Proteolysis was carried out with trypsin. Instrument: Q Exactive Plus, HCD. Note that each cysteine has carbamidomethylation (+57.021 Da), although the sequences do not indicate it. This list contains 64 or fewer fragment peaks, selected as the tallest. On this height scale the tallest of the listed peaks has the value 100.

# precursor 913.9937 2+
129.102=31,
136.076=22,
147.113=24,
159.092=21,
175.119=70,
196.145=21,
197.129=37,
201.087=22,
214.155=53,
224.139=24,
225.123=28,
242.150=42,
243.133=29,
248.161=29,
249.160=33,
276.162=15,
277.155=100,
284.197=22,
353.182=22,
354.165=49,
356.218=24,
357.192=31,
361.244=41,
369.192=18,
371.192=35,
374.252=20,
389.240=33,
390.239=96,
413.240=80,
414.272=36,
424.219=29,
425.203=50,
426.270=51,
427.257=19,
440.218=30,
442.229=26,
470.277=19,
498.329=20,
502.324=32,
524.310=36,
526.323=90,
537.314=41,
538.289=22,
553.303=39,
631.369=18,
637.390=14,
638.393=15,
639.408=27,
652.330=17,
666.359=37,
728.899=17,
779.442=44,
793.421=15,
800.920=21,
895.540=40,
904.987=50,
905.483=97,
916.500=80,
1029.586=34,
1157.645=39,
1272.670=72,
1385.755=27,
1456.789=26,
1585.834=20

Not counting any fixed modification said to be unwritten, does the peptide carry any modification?
None.

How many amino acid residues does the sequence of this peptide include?
The peptide has 15 residues.

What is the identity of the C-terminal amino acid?
Arginine, written R.

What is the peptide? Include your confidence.
QLEAIDQLHLEYAKR (confidence 0.99)

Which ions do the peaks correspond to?
136.076	Y immonium
175.119	y(1)+
201.087	int. EA
214.155	a(2)+
224.139	b(2)-H2O+
225.123	b(2)-NH3+
242.150	b(2)+
243.133	int. LE
353.182	b(3)-H2O+
354.165	b(3)-NH3+
371.192	b(3)+
374.252	y(3)+
424.219	b(4)-H2O+
425.203	b(4)-NH3+
427.257	int. LEAI
442.229	b(4)+
537.314	y(4)+
538.289	b(5)-NH3+
652.330	b(6)-H2O+
666.359	y(5)+
728.899	y(12)++
779.442	y(6)+
793.421	y(13)++
904.987	precursor-H2O++
905.483	precursor-NH3++
916.500	y(7)+
1029.586	y(8)+
1157.645	y(9)+
1272.670	y(10)+
1385.755	y(11)+
1456.789	y(12)+
1585.834	y(13)+

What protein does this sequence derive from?
Alpha-actinin-4 (ACTN4, O43707), residues 522 to 536.

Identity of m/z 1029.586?
What appears at m/z 1029.586 is y(8)+, namely the last 8 residues (LHLEYAKR), charge 1+.

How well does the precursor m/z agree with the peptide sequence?
Calculation gives m/z 913.9916, hence an error of +2.3 ppm.

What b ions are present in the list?
b2, b3 and b4.